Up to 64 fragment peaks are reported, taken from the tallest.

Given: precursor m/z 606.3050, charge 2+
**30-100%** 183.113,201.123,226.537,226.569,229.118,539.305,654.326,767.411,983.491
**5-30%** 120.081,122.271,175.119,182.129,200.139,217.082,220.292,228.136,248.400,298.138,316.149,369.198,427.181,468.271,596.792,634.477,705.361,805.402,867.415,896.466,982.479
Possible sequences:
* DLSEIDAVGHR (high, 99%)
Mods: none
Formula: C50H82N16O19
Calculated mass: 1210.5942 Da
Precursor error: +1.0 ppm
Explained intensity: 63%
Bonds covered: 8 of 10
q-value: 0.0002
Protein: Acetate kinase (ackA, A0A1M7TBT8)
Species: Fervidobacterium gondwanense
Precursor neutral mass: 1210.595 Da
Residues whose order the peaks leave open: D1-L2, G9-H10
Fragment ions:
ion	m/z
y1	175.12
y3	369.20
y4	468.27
y5	539.31
y6	654.33
y7	767.41
y8	896.47
y9	983.49
b2	229.12
b3	316.15
b3-H2O	298.14
b4-H2O	427.18
a2	201.12
internal SE	217.08
internal AVG	228.14

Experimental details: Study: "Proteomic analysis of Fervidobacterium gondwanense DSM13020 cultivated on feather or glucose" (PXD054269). Sample origin: Fervidobacterium gondwanense DSM 13020. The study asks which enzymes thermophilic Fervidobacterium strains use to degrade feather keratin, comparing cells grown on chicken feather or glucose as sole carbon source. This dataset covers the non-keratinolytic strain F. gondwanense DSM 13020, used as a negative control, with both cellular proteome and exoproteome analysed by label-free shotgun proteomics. Experimental condition: strain: DSM 13020; genome: CP126501. Protease used: trypsin. Instrument = Orbitrap Exploris 480.